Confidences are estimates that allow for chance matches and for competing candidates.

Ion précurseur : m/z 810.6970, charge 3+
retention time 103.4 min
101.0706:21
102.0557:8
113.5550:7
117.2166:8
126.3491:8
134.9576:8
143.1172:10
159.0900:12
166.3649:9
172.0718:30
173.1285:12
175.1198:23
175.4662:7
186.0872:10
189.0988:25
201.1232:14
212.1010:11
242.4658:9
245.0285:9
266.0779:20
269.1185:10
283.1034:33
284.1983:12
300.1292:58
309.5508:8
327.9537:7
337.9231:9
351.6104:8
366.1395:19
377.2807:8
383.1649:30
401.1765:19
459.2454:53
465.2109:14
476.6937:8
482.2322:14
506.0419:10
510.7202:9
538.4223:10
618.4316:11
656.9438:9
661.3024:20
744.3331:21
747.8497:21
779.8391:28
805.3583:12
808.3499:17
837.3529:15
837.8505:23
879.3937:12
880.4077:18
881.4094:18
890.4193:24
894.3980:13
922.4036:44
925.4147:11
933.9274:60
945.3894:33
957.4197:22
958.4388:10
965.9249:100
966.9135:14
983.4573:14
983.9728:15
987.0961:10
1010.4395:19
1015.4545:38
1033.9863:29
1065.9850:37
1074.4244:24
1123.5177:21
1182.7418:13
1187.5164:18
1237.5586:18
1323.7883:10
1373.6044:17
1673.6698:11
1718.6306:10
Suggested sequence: NGQTVSGLDANWLEHM[Oxidation]SDHFR
Assignment confidence: 99%
Competing matches: none found
Elemental formula: C103H152N32O35S; Monoisotopic mass: 2429.0819 Da; Precursor mass error: -5.2 ppm; From protein: Raftlin (RFTN1, Q14699); Residues: 307-327; Protein's organism: Homo sapiens; Precursor neutral mass: 2429.069 Da; Order taken from the database: N1-G2, G7-L8, S17-D18, H19-F20
Matched peaks: immonium Q = 101.07; immonium E = 102.06; immonium W = 159.09; b2 = 172.07; internal TV-CO = 173.13; y1 = 175.12; internal GQ = 186.09; internal TV = 201.12; b3-NH3 = 283.10; b3 = 300.13; b4-H2O = 383.16; b4 = 401.18; y3 = 459.25; b5-H2O = 482.23; y5 = 661.30; y11²⁺ = 744.33; y12-CH4SO²⁺ = 747.85; y12²⁺ = 779.84; y13-CH4SO²⁺ = 805.36; y6 = 808.35; y13²⁺ = 837.35; y13²⁺ 13C = 837.85; y15²⁺ = 922.40; y16-CH4SO²⁺ = 933.93; y7 = 945.39; y16-NH3²⁺ = 957.42; y16²⁺ = 965.92; y17-CH4SO²⁺ = 983.46; y8-CH4SO = 1010.44; y17²⁺ = 1015.45; y18-CH4SO²⁺ = 1033.99; y18²⁺ = 1065.99; y8 = 1074.42; y9-CH4SO = 1123.52; y9 = 1187.52; y10 = 1373.60

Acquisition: The biological material was derived from Homo sapiens. Protease used: trypsin. Spectra were acquired by HCD fragmentation.